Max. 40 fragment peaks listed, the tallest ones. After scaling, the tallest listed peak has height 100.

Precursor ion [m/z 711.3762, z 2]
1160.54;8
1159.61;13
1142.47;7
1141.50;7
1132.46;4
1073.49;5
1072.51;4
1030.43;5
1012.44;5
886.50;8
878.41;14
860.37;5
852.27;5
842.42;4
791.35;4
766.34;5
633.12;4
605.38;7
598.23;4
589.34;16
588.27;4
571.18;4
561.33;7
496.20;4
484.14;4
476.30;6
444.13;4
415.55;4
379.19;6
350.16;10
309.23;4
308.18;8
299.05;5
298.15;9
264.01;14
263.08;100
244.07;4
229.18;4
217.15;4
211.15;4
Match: no reliable match
Precursor neutral mass: 1420.738 Da

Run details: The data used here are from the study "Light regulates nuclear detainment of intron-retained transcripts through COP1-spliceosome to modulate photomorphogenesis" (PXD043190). Organism of origin: Arabidopsis thaliana. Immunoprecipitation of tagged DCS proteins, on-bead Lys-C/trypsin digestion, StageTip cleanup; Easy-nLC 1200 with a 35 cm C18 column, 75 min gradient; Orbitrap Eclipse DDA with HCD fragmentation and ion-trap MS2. Sample details: genotype: DCS6 overexpression (YFP tag); treatment: immunoprecipitation bait DCS6 (YFP tag). Proteins were cut into peptides with trypsin. Fragment ions were generated by HCD. Fragment masses are of low resolution, good to about 0.5 m/z.